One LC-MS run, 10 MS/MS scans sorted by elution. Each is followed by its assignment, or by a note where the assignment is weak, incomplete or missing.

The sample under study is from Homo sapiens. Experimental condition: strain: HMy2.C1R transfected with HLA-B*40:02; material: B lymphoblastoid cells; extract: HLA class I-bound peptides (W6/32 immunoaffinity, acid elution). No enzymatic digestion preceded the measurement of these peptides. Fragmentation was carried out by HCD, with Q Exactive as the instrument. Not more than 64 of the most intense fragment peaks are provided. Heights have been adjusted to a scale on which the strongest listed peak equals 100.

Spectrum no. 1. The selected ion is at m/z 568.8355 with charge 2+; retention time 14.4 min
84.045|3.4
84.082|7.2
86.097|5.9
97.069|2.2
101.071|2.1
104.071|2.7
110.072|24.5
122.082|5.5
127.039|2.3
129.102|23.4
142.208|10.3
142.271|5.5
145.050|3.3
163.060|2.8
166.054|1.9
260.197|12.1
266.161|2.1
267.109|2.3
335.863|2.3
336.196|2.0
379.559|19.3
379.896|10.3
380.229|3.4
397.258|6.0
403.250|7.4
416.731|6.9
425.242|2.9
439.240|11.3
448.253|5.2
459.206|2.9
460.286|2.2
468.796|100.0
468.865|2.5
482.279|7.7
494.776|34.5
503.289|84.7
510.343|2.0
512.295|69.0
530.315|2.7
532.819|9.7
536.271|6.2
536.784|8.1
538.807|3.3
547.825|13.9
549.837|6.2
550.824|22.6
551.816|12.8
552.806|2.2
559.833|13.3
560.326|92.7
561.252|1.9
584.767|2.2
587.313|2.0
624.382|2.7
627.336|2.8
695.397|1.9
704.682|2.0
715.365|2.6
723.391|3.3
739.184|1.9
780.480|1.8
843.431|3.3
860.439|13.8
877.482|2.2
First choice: AERRNIHKL
Reliability: very strong, 99%
Next best: nothing close
Calculated mass: 1135.6574 Da
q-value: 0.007
Order not shown by the fragments: A1-E2
Fragment ions:
84.045|3.4 imm E-H2O
84.082|7.2 imm K-NH3
86.097|5.9 imm L/I
97.069|2.2 ?
101.071|2.1 ?
104.071|2.7 ?
110.072|24.5 imm H
122.082|5.5 ?
127.039|2.3 ?
129.102|23.4 ?
142.208|10.3 ?
142.271|5.5 ?
145.050|3.3 ?
163.060|2.8 ?
166.054|1.9 ?
260.197|12.1 y(2)
266.161|2.1 internal-HK
267.109|2.3 ?
335.863|2.3 ?
336.196|2.0 ?
379.559|19.3 ?
379.896|10.3 ?
380.229|3.4 y(3)-NH3
397.258|6.0 y(3)
403.250|7.4 ?
416.731|6.9 ?
425.242|2.9 ?
439.240|11.3 b(7)(2+)
448.253|5.2 ?
459.206|2.9 ?
460.286|2.2 y(7)-NH3(2+)
468.796|100.0 y(7)(2+)
468.865|2.5 ?
482.279|7.7 ?
494.776|34.5 b(8)-NH3(2+)
503.289|84.7 b(8)(2+)
510.343|2.0 y(4)
512.295|69.0 ?
530.315|2.7 ?
532.819|9.7 ?
536.271|6.2 ?
536.784|8.1 ?
538.807|3.3 ?
547.825|13.9 ?
549.837|6.2 ?
550.824|22.6 ?
551.816|12.8 ?
552.806|2.2 ?
559.833|13.3 p-H2O(2+)
560.326|92.7 p-NH3(2+)
561.252|1.9 ?
584.767|2.2 ?
587.313|2.0 ?
624.382|2.7 y(5)
627.336|2.8 b(5)
695.397|1.9 ?
704.682|2.0 ?
715.365|2.6 ?
723.391|3.3 b(6)-NH3
739.184|1.9 ?
780.480|1.8 y(6)
843.431|3.3 ?
860.439|13.8 b(7)-NH3
877.482|2.2 b(7)

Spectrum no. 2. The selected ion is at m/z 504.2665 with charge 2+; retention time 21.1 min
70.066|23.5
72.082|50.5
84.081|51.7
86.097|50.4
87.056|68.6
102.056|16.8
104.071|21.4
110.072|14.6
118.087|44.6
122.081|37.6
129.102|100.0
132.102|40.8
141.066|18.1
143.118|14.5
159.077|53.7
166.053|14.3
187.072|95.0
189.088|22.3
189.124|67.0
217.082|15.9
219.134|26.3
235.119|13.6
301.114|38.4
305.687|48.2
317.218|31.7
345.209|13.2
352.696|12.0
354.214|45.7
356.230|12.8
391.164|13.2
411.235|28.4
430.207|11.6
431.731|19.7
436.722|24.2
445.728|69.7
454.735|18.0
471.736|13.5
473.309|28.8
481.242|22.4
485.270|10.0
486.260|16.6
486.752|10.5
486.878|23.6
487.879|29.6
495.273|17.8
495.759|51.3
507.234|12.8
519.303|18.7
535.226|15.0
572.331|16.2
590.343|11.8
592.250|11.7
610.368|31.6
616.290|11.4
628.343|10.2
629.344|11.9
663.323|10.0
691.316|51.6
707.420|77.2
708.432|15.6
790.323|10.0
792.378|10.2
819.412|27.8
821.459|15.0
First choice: GENPHGVKAV
Reliability: very strong, 99%
Next best: nothing close
Calculated mass: 1006.5196 Da
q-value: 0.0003
Order not shown by the fragments: G1-E2
Fragment ions:
70.066|23.5 imm P
72.082|50.5 imm V
84.081|51.7 imm K-NH3
86.097|50.4 ?
87.056|68.6 imm N
102.056|16.8 imm E
104.071|21.4 ?
110.072|14.6 imm H
118.087|44.6 y(1)
122.081|37.6 ?
129.102|100.0 ?
132.102|40.8 ?
141.066|18.1 ?
143.118|14.5 ?
159.077|53.7 a(2)
166.053|14.3 ?
187.072|95.0 b(2)
189.088|22.3 ?
189.124|67.0 y(2)
217.082|15.9 ?
219.134|26.3 ?
235.119|13.6 internal-PH
301.114|38.4 b(3)
305.687|48.2 y(6)(2+)
317.218|31.7 y(3)
345.209|13.2 ?
352.696|12.0 ?
354.214|45.7 y(7)(2+)
356.230|12.8 internal-GVKA
391.164|13.2 ?
411.235|28.4 y(8)(2+)
430.207|11.6 ?
431.731|19.7 ?
436.722|24.2 b(9)-H2O(2+)
445.728|69.7 b(9)(2+)
454.735|18.0 ?
471.736|13.5 ?
473.309|28.8 y(5)
481.242|22.4 ?
485.270|10.0 ?
486.260|16.6 ?
486.752|10.5 ?
486.878|23.6 ?
487.879|29.6 ?
495.273|17.8 ?
495.759|51.3 p-NH3(2+)
507.234|12.8 a(5)
519.303|18.7 internal-PHGVK
535.226|15.0 b(5)
572.331|16.2 ?
590.343|11.8 internal-PHGVKA
592.250|11.7 b(6)
610.368|31.6 y(6)
616.290|11.4 ?
628.343|10.2 ?
629.344|11.9 ?
663.323|10.0 a(7)
691.316|51.6 b(7)
707.420|77.2 y(7)
708.432|15.6 ?
790.323|10.0 ?
792.378|10.2 ?
819.412|27.8 b(8)
821.459|15.0 y(8)

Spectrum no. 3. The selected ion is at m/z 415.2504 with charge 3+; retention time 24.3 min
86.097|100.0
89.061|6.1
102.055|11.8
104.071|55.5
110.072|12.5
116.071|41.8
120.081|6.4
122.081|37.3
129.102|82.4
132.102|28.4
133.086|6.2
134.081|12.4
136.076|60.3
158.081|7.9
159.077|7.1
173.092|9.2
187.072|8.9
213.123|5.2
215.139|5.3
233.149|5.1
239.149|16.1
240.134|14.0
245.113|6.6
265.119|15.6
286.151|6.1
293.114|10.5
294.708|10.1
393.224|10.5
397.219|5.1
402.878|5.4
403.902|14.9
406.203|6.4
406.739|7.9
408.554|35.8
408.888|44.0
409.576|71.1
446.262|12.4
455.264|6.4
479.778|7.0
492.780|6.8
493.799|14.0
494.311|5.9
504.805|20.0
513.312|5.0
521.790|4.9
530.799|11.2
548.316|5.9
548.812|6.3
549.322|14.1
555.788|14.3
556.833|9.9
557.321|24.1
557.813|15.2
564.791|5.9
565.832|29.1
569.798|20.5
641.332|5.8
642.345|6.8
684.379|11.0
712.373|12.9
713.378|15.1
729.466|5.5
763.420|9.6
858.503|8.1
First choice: KEKEALREKL
Reliability: very strong, 99%
Next best: nothing close
Calculated mass: 1242.7296 Da
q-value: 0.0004
Order not shown by the fragments: K1-E2, A5-E8
Fragment ions:
86.097|100.0 imm L/I
89.061|6.1 ?
102.055|11.8 imm E
104.071|55.5 ?
110.072|12.5 ?
116.071|41.8 ?
120.081|6.4 ?
122.081|37.3 ?
129.102|82.4 ?
132.102|28.4 y(1)
133.086|6.2 ?
134.081|12.4 ?
136.076|60.3 ?
158.081|7.9 ?
159.077|7.1 ?
173.092|9.2 ?
187.072|8.9 ?
213.123|5.2 ?
215.139|5.3 ?
233.149|5.1 ?
239.149|16.1 ?
240.134|14.0 b(2)-H2O
245.113|6.6 ?
265.119|15.6 ?
286.151|6.1 ?
293.114|10.5 ?
294.708|10.1 ?
393.224|10.5 ?
397.219|5.1 ?
402.878|5.4 ?
403.902|14.9 ?
406.203|6.4 ?
406.739|7.9 ?
408.554|35.8 ?
408.888|44.0 ?
409.576|71.1 p-NH3(3+)
446.262|12.4 ?
455.264|6.4 ?
479.778|7.0 ?
492.780|6.8 b(8)(2+)
493.799|14.0 y(8)(2+)
494.311|5.9 ?
504.805|20.0 ?
513.312|5.0 ?
521.790|4.9 ?
530.799|11.2 ?
548.316|5.9 b(9)-NH3(2+)
548.812|6.3 ?
549.322|14.1 y(9)-H2O(2+)
555.788|14.3 ?
556.833|9.9 b(9)(2+)
557.321|24.1 ?
557.813|15.2 ?
564.791|5.9 ?
565.832|29.1 ?
569.798|20.5 ?
641.332|5.8 ?
642.345|6.8 ?
684.379|11.0 ?
712.373|12.9 ?
713.378|15.1 ?
729.466|5.5 y(6)
763.420|9.6 ?
858.503|8.1 y(7)

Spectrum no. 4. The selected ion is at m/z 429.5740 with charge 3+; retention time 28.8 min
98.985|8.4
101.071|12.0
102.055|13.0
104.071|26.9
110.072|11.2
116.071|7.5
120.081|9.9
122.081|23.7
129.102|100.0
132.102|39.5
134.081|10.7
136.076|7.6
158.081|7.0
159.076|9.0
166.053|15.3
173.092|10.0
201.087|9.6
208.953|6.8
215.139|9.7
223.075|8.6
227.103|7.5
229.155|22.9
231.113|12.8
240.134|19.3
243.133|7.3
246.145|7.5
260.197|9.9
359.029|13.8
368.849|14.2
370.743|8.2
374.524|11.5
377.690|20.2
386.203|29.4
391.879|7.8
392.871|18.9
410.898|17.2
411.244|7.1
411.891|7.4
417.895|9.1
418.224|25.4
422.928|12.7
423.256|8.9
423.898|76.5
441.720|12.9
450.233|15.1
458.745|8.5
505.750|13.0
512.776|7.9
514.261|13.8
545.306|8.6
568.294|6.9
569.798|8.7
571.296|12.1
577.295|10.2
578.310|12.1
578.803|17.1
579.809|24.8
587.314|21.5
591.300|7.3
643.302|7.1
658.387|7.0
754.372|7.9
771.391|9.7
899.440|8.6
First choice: KERELDQQKL
Reliability: very strong, 99%
Next best: nothing close
Calculated mass: 1285.6990 Da
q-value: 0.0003
Order not shown by the fragments: E2-D6
Fragment ions:
98.985|8.4 ?
101.071|12.0 imm Q
102.055|13.0 imm E
104.071|26.9 ?
110.072|11.2 ?
116.071|7.5 ?
120.081|9.9 ?
122.081|23.7 ?
129.102|100.0 ?
132.102|39.5 y(1)
134.081|10.7 ?
136.076|7.6 ?
158.081|7.0 ?
159.076|9.0 ?
166.053|15.3 ?
173.092|10.0 ?
201.087|9.6 ?
208.953|6.8 ?
215.139|9.7 ?
223.075|8.6 ?
227.103|7.5 ?
229.155|22.9 ?
231.113|12.8 ?
240.134|19.3 b(2)-H2O
243.133|7.3 ?
246.145|7.5 ?
260.197|9.9 y(2)
359.029|13.8 ?
368.849|14.2 ?
370.743|8.2 ?
374.524|11.5 ?
377.690|20.2 b(6)-NH3(2+)
386.203|29.4 b(6)(2+)
391.879|7.8 ?
392.871|18.9 ?
410.898|17.2 ?
411.244|7.1 ?
411.891|7.4 ?
417.895|9.1 ?
418.224|25.4 ?
422.928|12.7 ?
423.256|8.9 ?
423.898|76.5 p-NH3(3+)
441.720|12.9 b(7)-NH3(2+)
450.233|15.1 b(7)(2+)
458.745|8.5 ?
505.750|13.0 b(8)-NH3(2+)
512.776|7.9 ?
514.261|13.8 b(8)(2+)
545.306|8.6 ?
568.294|6.9 ?
569.798|8.7 b(9)-NH3(2+)
571.296|12.1 y(9)-NH3(2+)
577.295|10.2 ?
578.310|12.1 b(9)(2+)
578.803|17.1 ?
579.809|24.8 y(9)(2+)
587.314|21.5 ?
591.300|7.3 ?
643.302|7.1 ?
658.387|7.0 ?
754.372|7.9 b(6)-NH3
771.391|9.7 ?
899.440|8.6 ?

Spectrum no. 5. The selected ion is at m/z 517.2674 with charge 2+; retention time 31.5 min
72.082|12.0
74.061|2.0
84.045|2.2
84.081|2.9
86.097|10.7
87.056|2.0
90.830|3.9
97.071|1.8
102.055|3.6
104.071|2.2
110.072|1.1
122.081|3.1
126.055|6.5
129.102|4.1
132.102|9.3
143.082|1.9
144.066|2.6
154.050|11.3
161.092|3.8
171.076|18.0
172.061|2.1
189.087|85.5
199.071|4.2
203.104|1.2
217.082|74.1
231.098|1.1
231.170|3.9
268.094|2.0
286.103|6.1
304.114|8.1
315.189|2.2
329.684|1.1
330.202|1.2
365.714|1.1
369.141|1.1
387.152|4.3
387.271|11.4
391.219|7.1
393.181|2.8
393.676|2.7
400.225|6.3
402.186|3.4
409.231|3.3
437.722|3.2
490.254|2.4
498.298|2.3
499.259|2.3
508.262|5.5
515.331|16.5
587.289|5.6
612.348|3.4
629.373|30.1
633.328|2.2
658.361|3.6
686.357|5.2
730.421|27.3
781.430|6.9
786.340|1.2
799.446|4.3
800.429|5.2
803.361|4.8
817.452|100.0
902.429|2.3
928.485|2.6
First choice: SESTNQRVL
Reliability: very strong, 99%
Next best: nothing close
Calculated mass: 1032.5200 Da
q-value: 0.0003
Order not shown by the fragments: S1-E2
Fragment ions:
72.082|12.0 imm V
74.061|2.0 imm T
84.045|2.2 imm E-H2O
84.081|2.9 ?
86.097|10.7 imm L/I
87.056|2.0 imm N
90.830|3.9 ?
97.071|1.8 ?
102.055|3.6 imm E
104.071|2.2 ?
110.072|1.1 ?
122.081|3.1 ?
126.055|6.5 ?
129.102|4.1 ?
132.102|9.3 y(1)
143.082|1.9 ?
144.066|2.6 ?
154.050|11.3 ?
161.092|3.8 ?
171.076|18.0 ?
172.061|2.1 ?
189.087|85.5 a(2)
199.071|4.2 b(2)-H2O
203.104|1.2 ?
217.082|74.1 b(2)
231.098|1.1 ?
231.170|3.9 y(2)
268.094|2.0 ?
286.103|6.1 b(3)-H2O
304.114|8.1 b(3)
315.189|2.2 y(5)(2+)
329.684|1.1 ?
330.202|1.2 ?
365.714|1.1 y(6)(2+)
369.141|1.1 ?
387.152|4.3 b(4)-H2O
387.271|11.4 y(3)
391.219|7.1 ?
393.181|2.8 b(7)-H2O(2+)
393.676|2.7 b(7)-NH3(2+)
400.225|6.3 y(7)-H2O(2+)
402.186|3.4 b(7)(2+)
409.231|3.3 y(7)(2+)
437.722|3.2 ?
490.254|2.4 ?
498.298|2.3 ?
499.259|2.3 ?
508.262|5.5 p-H2O(2+)
515.331|16.5 y(4)
587.289|5.6 ?
612.348|3.4 y(5)-NH3
629.373|30.1 y(5)
633.328|2.2 ?
658.361|3.6 ?
686.357|5.2 ?
730.421|27.3 y(6)
781.430|6.9 ?
786.340|1.2 b(7)-NH3
799.446|4.3 y(7)-H2O
800.429|5.2 y(7)-NH3
803.361|4.8 b(7)
817.452|100.0 y(7)
902.429|2.3 b(8)
928.485|2.6 y(8)-H2O

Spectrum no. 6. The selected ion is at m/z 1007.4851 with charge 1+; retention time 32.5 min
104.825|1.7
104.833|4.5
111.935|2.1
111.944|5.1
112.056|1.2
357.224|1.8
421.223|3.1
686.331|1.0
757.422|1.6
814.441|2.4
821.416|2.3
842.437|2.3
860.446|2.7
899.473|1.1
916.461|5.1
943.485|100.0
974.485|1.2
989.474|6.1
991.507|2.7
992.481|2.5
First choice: GEITGEVRM[Oxidation]
Reliability: weak, 60%
Next best: GELTGEVRM[Oxidation], very weak, 25%
The I/L forms fit the peaks equally well.
Fragment ions for the first candidate:
104.825|1.7 ?
104.833|4.5 ?
111.935|2.1 ?
111.944|5.1 ?
112.056|1.2 ?
357.224|1.8 y(3)-CH4SO
421.223|3.1 y(3)
686.331|1.0 b(7)
757.422|1.6 y(7)-CH4SO
814.441|2.4 a(8)
821.416|2.3 y(7)
842.437|2.3 b(8)
860.446|2.7 ?
899.473|1.1 ?
916.461|5.1 ?
943.485|100.0 p-CH4SO
974.485|1.2 ?
989.474|6.1 p-H2O
991.507|2.7 ?
992.481|2.5 ?

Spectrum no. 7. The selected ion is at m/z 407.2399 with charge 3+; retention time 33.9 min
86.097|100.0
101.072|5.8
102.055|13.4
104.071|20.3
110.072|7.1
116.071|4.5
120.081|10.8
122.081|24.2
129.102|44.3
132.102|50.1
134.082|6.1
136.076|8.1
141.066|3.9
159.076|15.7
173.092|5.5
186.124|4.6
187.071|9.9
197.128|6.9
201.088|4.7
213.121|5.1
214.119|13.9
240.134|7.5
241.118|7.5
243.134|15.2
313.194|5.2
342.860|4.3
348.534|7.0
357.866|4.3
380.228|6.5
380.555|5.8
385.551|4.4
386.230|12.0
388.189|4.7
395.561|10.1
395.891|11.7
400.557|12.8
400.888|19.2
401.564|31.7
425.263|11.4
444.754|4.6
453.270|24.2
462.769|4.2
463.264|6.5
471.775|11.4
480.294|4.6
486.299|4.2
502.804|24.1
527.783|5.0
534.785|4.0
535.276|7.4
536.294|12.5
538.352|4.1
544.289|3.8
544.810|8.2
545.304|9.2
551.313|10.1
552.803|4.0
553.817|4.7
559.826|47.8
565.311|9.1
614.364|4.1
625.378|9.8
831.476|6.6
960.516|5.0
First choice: KEFAKKVQEL
Reliability: weak, 60%
Next best: nothing close
Fragment ions:
86.097|100.0 imm L/I
101.072|5.8 imm Q
102.055|13.4 imm E
104.071|20.3 ?
110.072|7.1 ?
116.071|4.5 ?
120.081|10.8 imm F
122.081|24.2 ?
129.102|44.3 ?
132.102|50.1 y(1)
134.082|6.1 ?
136.076|8.1 ?
141.066|3.9 ?
159.076|15.7 ?
173.092|5.5 ?
186.124|4.6 ?
187.071|9.9 ?
197.128|6.9 ?
201.088|4.7 ?
213.121|5.1 ?
214.119|13.9 ?
240.134|7.5 b(2)-H2O
241.118|7.5 b(2)-NH3
243.134|15.2 y(2)-H2O
313.194|5.2 ?
342.860|4.3 ?
348.534|7.0 ?
357.866|4.3 ?
380.228|6.5 ?
380.555|5.8 ?
385.551|4.4 ?
386.230|12.0 ?
388.189|4.7 b(3)-NH3
395.561|10.1 ?
395.891|11.7 ?
400.557|12.8 ?
400.888|19.2 ?
401.564|31.7 p-NH3(3+)
425.263|11.4 ?
444.754|4.6 ?
453.270|24.2 ?
462.769|4.2 ?
463.264|6.5 ?
471.775|11.4 b(8)-NH3(2+)
480.294|4.6 b(8)(2+)
486.299|4.2 ?
502.804|24.1 ?
527.783|5.0 ?
534.785|4.0 ?
535.276|7.4 ?
536.294|12.5 b(9)-NH3(2+)
538.352|4.1 ?
544.289|3.8 ?
544.810|8.2 b(9)(2+)
545.304|9.2 ?
551.313|10.1 ?
552.803|4.0 ?
553.817|4.7 ?
559.826|47.8 ?
565.311|9.1 ?
614.364|4.1 ?
625.378|9.8 ?
831.476|6.6 ?
960.516|5.0 ?

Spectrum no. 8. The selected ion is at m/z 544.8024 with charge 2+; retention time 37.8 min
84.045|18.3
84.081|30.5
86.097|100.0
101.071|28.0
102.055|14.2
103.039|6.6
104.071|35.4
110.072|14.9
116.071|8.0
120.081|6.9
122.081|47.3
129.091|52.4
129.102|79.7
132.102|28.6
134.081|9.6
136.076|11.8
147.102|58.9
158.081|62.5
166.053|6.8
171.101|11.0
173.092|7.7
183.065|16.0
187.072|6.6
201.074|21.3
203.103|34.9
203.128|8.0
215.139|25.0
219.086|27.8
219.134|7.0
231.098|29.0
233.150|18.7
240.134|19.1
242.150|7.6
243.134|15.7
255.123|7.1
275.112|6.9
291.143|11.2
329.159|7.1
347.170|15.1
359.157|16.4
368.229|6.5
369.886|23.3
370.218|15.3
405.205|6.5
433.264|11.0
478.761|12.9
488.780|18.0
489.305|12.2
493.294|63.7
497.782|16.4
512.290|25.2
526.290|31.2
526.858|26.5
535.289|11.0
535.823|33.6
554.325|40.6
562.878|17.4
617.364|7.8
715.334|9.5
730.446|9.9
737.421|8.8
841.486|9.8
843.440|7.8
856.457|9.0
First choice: TEQLQKQTL
Reliability: very strong, 99%
Next best: nothing close
Calculated mass: 1087.5873 Da
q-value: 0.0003
Order not shown by the fragments: T1-E2, K6-Q7
Fragment ions:
84.045|18.3 imm E-H2O
84.081|30.5 imm K-NH3
86.097|100.0 imm L/I
101.071|28.0 imm Q
102.055|14.2 imm E
103.039|6.6 ?
104.071|35.4 ?
110.072|14.9 ?
116.071|8.0 ?
120.081|6.9 ?
122.081|47.3 ?
129.091|52.4 ?
129.102|79.7 ?
132.102|28.6 y(1)
134.081|9.6 ?
136.076|11.8 ?
147.102|58.9 ?
158.081|62.5 ?
166.053|6.8 ?
171.101|11.0 ?
173.092|7.7 ?
183.065|16.0 ?
187.072|6.6 ?
201.074|21.3 ?
203.103|34.9 a(2)
203.128|8.0 ?
215.139|25.0 y(2)-H2O
219.086|27.8 ?
219.134|7.0 ?
231.098|29.0 b(2)
233.150|18.7 y(2)
240.134|19.1 ?
242.150|7.6 ?
243.134|15.7 ?
255.123|7.1 ?
275.112|6.9 ?
291.143|11.2 ?
329.159|7.1 ?
347.170|15.1 ?
359.157|16.4 b(3)
368.229|6.5 ?
369.886|23.3 ?
370.218|15.3 ?
405.205|6.5 ?
433.264|11.0 ?
478.761|12.9 ?
488.780|18.0 ?
489.305|12.2 y(4)
493.294|63.7 ?
497.782|16.4 ?
512.290|25.2 ?
526.290|31.2 ?
526.858|26.5 ?
535.289|11.0 ?
535.823|33.6 ?
554.325|40.6 ?
562.878|17.4 ?
617.364|7.8 y(5)
715.334|9.5 ?
730.446|9.9 y(6)
737.421|8.8 ?
841.486|9.8 y(7)-NH3
843.440|7.8 ?
856.457|9.0 b(7)

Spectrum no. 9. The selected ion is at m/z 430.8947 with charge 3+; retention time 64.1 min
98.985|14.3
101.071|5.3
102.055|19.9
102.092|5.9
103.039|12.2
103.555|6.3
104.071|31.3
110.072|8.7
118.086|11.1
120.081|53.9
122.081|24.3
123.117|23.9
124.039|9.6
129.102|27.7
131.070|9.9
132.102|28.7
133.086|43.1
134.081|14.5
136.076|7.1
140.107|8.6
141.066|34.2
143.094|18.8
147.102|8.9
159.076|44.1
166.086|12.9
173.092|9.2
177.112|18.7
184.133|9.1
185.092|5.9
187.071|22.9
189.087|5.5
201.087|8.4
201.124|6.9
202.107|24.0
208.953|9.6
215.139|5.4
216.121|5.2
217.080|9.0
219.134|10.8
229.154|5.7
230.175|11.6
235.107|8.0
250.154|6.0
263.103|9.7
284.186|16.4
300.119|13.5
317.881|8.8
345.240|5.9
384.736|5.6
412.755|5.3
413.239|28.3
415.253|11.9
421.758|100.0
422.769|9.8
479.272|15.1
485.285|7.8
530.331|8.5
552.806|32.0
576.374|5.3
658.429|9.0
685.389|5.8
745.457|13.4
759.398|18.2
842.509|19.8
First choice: GEFDPSKERLL
Reliability: very strong, 99%
Next best: nothing close
Calculated mass: 1289.6616 Da
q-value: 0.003
Order not shown by the fragments: G1-E2, E8-L10
Fragment ions:
98.985|14.3 ?
101.071|5.3 ?
102.055|19.9 imm E
102.092|5.9 ?
103.039|12.2 ?
103.555|6.3 ?
104.071|31.3 ?
110.072|8.7 ?
118.086|11.1 ?
120.081|53.9 imm F
122.081|24.3 ?
123.117|23.9 ?
124.039|9.6 ?
129.102|27.7 ?
131.070|9.9 ?
132.102|28.7 y(1)
133.086|43.1 ?
134.081|14.5 ?
136.076|7.1 ?
140.107|8.6 ?
141.066|34.2 ?
143.094|18.8 ?
147.102|8.9 ?
159.076|44.1 a(2)
166.086|12.9 ?
173.092|9.2 ?
177.112|18.7 ?
184.133|9.1 ?
185.092|5.9 ?
187.071|22.9 b(2)
189.087|5.5 ?
201.087|8.4 ?
201.124|6.9 ?
202.107|24.0 ?
208.953|9.6 ?
215.139|5.4 ?
216.121|5.2 ?
217.080|9.0 ?
219.134|10.8 ?
229.154|5.7 ?
230.175|11.6 ?
235.107|8.0 ?
250.154|6.0 ?
263.103|9.7 ?
284.186|16.4 ?
300.119|13.5 internal-DPS
317.881|8.8 ?
345.240|5.9 ?
384.736|5.6 ?
412.755|5.3 y(7)-H2O(2+)
413.239|28.3 ?
415.253|11.9 ?
421.758|100.0 y(7)(2+)
422.769|9.8 ?
479.272|15.1 y(8)(2+)
485.285|7.8 ?
530.331|8.5 y(4)
552.806|32.0 y(9)(2+)
576.374|5.3 ?
658.429|9.0 y(5)
685.389|5.8 ?
745.457|13.4 y(6)
759.398|18.2 ?
842.509|19.8 y(7)

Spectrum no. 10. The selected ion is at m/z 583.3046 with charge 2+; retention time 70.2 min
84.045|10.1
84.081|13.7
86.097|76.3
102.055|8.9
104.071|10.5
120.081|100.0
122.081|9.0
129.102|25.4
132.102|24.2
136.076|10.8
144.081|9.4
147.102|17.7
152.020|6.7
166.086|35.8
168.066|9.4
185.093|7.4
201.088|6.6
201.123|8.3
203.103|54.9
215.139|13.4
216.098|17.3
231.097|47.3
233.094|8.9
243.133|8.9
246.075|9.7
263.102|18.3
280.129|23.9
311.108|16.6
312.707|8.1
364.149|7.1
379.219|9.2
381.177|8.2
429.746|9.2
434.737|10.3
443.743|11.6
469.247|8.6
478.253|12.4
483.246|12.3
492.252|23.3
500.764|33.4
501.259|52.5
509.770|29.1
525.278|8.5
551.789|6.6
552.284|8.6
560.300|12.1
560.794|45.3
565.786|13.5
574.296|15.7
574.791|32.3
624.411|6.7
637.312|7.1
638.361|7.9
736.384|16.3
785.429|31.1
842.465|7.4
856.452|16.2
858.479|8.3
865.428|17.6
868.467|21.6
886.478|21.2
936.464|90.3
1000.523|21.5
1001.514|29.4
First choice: [Gln->pyro-Glu]-QEKRIFTNF
Reliability: very strong, 99%
Next best: nothing close
Calculated mass: 1164.5928 Da
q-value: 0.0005
Order not shown by the fragments: Q1-R4
Fragment ions:
84.045|10.1 a(1)
84.081|13.7 imm K-NH3
86.097|76.3 imm L/I
102.055|8.9 imm E
104.071|10.5 ?
120.081|100.0 imm F
122.081|9.0 ?
129.102|25.4 ?
132.102|24.2 ?
136.076|10.8 ?
144.081|9.4 ?
147.102|17.7 ?
152.020|6.7 ?
166.086|35.8 y(1)
168.066|9.4 ?
185.093|7.4 ?
201.088|6.6 ?
201.123|8.3 ?
203.103|54.9 ?
215.139|13.4 ?
216.098|17.3 internal-TN
231.097|47.3 ?
233.094|8.9 ?
243.133|8.9 ?
246.075|9.7 ?
263.102|18.3 y(2)-NH3
280.129|23.9 y(2)
311.108|16.6 ?
312.707|8.1 ?
364.149|7.1 y(3)-NH3
379.219|9.2 ?
381.177|8.2 y(3)
429.746|9.2 ?
434.737|10.3 b(7)-H2O(2+)
443.743|11.6 b(7)(2+)
469.247|8.6 ?
478.253|12.4 ?
483.246|12.3 ?
492.252|23.3 b(8)-NH3(2+)
500.764|33.4 b(8)(2+)
501.259|52.5 ?
509.770|29.1 ?
525.278|8.5 b(4)
551.789|6.6 ?
552.284|8.6 ?
560.300|12.1 ?
560.794|45.3 ?
565.786|13.5 ?
574.296|15.7 p-H2O(2+)
574.791|32.3 p-NH3(2+)
624.411|6.7 ?
637.312|7.1 ?
638.361|7.9 b(5)
736.384|16.3 ?
785.429|31.1 b(6)
842.465|7.4 ?
856.452|16.2 ?
858.479|8.3 a(7)
865.428|17.6 ?
868.467|21.6 b(7)-H2O
886.478|21.2 b(7)
936.464|90.3 ?
1000.523|21.5 b(8)
1001.514|29.4 ?